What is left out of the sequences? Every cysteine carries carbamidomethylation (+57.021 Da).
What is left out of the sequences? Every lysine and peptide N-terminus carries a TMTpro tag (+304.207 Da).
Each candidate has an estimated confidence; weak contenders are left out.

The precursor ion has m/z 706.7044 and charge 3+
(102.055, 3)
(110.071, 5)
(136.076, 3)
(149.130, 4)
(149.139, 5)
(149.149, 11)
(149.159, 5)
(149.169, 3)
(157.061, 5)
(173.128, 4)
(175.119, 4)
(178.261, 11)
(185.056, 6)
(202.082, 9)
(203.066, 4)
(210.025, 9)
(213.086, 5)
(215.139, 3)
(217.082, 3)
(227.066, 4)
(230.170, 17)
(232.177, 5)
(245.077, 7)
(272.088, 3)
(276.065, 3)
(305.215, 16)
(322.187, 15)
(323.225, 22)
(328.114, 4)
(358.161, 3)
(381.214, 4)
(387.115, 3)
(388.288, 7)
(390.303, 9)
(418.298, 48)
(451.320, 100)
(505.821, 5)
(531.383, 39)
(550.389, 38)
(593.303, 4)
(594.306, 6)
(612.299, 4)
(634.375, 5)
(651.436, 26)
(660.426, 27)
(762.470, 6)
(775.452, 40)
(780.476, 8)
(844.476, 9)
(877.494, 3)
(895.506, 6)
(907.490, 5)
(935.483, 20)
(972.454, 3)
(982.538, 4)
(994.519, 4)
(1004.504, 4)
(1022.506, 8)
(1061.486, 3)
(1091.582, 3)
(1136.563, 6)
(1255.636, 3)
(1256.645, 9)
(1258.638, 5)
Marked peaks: immonium E = 102.06; int SD-H2O = 185.06; int SN = 202.08; int SD = 203.07; int ED-CO = 217.08; int ED-H2O = 227.07; int ED = 245.08; int DC = 276.07; whole tag = 305.22; int IED = 358.16; a1 = 390.30; b1 = 418.30; y1 = 451.32; b2 = 531.38; y2 = 550.39; y3 = 651.44; b3 = 660.43; y4-H2O = 762.47; b4 = 775.45; y4 = 780.48; y5-H2O = 877.49; y5 = 895.51; a5 = 907.49; b5 = 935.48; y6 = 982.54; a6 = 994.52; b6-H2O = 1004.50; b6 = 1022.51; b7 = 1136.56
Peptide candidates: {"IIEDCSNSDETVK": "confident, 99%"}
Precursor mass error: +5.0 ppm
Bond coverage: 12 of 12
Protein: Ubiquitin carboxyl-terminal hydrolase 9X (Usp9x, P70398)
Residues the ladder does not order: none

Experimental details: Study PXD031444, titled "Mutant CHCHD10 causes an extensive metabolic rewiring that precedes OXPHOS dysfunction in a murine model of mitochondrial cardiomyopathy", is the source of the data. Derived from Mus musculus. Recorded for this sample: material: heart. The digesting enzyme was trypsin. The instrument was Orbitrap Fusion Lumos, and the fragmentation method was HCD.